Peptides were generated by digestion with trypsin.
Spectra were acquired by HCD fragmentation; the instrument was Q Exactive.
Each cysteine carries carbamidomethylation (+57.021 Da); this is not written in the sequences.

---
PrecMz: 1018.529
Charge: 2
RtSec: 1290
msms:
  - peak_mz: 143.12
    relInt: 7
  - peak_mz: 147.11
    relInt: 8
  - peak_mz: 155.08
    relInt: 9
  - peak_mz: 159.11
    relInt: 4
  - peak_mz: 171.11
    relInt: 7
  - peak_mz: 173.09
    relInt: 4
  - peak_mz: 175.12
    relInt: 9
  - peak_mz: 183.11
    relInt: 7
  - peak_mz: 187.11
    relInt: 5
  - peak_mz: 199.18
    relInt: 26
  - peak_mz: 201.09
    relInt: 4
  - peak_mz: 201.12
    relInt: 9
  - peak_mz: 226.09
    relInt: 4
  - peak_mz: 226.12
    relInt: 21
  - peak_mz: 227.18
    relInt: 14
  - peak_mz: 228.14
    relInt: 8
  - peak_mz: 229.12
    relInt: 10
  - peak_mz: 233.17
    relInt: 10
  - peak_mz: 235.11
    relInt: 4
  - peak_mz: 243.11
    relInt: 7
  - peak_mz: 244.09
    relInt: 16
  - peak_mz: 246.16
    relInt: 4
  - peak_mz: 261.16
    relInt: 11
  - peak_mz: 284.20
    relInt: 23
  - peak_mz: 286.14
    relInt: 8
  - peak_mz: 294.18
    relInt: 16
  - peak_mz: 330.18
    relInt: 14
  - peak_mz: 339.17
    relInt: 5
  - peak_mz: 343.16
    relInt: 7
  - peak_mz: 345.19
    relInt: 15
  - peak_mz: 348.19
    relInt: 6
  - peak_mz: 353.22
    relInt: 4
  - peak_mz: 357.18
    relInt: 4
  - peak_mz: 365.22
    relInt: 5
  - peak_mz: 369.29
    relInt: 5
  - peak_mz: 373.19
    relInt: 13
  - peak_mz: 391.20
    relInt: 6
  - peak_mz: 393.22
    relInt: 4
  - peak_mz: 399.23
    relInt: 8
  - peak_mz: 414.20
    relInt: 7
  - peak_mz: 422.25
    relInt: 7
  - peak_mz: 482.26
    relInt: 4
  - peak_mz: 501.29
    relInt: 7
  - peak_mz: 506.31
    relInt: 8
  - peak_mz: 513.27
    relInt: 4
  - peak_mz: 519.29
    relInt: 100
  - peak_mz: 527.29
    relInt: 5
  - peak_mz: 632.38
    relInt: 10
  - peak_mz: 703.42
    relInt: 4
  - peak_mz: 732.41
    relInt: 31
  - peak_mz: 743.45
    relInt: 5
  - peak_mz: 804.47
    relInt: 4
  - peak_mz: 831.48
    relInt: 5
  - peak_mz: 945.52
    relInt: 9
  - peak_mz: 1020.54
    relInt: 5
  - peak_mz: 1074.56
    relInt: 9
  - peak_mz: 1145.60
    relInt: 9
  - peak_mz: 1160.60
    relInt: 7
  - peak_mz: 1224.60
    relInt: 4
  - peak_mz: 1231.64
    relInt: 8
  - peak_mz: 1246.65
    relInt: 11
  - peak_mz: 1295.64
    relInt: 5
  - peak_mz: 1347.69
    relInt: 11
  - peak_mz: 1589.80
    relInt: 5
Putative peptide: IFSVNQTTAENVPELFAR
Estimated probability: 0.99
Modifications: none | Chemical formula: C91H142N24O29 | Intensity explained: 27% | Neutral mass: 2035.043 Da
Labelled peaks: 175.12 y1, 233.17 a2, 246.16 y2, 261.16 b2, 330.18 b3-H2O, 343.16 int. ENV, 348.19 b3, 393.22 y3, 414.20 int. AENV, 506.31 y4, 732.41 y6, 831.48 y7, 945.52 y8, 1074.56 y9, 1145.60 y10, 1246.65 y11, 1347.69 y12, 1589.80 y14